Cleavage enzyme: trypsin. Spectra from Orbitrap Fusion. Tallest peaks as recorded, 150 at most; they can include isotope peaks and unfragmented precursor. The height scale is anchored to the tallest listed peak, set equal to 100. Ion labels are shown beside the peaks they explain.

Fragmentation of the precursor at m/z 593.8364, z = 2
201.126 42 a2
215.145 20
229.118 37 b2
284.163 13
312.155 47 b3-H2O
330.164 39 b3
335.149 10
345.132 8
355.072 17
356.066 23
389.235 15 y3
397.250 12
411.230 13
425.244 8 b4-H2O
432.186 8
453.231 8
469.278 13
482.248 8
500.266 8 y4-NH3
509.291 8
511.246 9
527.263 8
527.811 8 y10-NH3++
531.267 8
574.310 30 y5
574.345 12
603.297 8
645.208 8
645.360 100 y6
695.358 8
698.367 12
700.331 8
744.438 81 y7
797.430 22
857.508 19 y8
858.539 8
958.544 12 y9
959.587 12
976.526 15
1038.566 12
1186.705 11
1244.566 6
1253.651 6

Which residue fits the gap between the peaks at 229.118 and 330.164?
Subtraction gives 101.046, which matches the residue mass of threonine (T) (101.048).

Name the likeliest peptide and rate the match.
DLTLVAGQIEK [firm, 99%]